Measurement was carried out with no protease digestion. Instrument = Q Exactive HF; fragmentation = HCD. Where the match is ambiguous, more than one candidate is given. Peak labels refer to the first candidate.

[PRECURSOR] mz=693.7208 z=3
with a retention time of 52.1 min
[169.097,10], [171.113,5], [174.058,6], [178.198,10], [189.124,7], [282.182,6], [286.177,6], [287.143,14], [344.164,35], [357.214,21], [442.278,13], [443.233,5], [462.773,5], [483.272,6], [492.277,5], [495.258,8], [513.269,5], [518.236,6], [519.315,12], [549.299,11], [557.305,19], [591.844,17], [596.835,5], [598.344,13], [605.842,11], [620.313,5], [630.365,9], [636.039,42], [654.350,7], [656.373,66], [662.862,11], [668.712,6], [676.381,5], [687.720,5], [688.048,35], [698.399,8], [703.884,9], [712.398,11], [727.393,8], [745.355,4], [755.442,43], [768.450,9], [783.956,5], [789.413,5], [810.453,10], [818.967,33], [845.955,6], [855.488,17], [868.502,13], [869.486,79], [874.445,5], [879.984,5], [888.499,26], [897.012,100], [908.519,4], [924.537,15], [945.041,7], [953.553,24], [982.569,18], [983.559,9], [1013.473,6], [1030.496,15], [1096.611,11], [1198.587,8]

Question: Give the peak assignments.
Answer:
* 189.124 = y2
* 286.177 = y3
* 442.278 = y4
* 557.305 = y5
* 656.373 = y6
* 755.442 = y7
* 869.486 = y8
* 982.569 = y9
* 1096.611 = y10
* 818.967 = y15(2+)
* 868.502 = y16(2+)
* 897.012 = y17(2+)
* 598.344 = y17(3+)
* 953.553 = y18(2+)
* 636.039 = y18(3+)
* 174.058 = b1
* 287.143 = b2
* 344.164 = b3
* 443.233 = b4
* 727.393 = b7
* 855.488 = b8
* 492.277 = b9(2+)
* 549.299 = b10(2+)
* 605.842 = b11(2+)
* 662.862 = b12(2+)
* 712.398 = b13(2+)
* 171.113 = y2-H2O
* 945.041 = y18-NH3(2+)
* 483.272 = b9-H2O(2+)
* 596.835 = b11-H2O(2+)
* 654.350 = b12-NH3(2+)
* 703.884 = b13-NH3(2+)
* 687.720 = precursor-H2O(3+)
* 688.048 = precursor-NH3(3+)

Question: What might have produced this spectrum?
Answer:
1) [Acetyl]-MIGVGRAKQNLNVVDRPLG	firm